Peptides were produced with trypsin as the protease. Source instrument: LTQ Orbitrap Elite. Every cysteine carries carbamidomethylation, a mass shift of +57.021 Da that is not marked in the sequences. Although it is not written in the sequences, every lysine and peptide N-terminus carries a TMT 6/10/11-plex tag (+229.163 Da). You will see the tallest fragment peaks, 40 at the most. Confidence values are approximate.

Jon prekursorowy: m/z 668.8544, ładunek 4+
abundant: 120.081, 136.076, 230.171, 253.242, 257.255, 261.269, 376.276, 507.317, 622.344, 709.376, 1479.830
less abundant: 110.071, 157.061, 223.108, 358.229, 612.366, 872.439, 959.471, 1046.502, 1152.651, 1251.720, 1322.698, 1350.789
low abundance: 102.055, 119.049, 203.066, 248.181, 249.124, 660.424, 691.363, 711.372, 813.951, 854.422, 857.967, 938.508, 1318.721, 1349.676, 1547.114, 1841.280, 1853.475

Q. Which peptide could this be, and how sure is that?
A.
#1 QHKNEGVVEFSSYSDMK	99%

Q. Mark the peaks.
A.
- 709.376: y4
- 136.076: imm. Y
- 507.317: y2
- 376.276: y1
- 622.344: y3
- 230.171: intact tag
- 120.081: imm. F
- 1479.830: b9
- 1350.789: b8
- 872.439: y5
- 1152.651: b6
- 1251.720: b7
- 959.471: y6
- 110.071: imm. H
- 1046.502: y7
- 358.229: b1
- 854.422: y5-H2O
- 203.066: int(SD)
- 691.363: y4-H2O
- 813.951: b10^2+
- 102.055: imm. E

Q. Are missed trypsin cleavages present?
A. The number of missed sites is 1: after K3.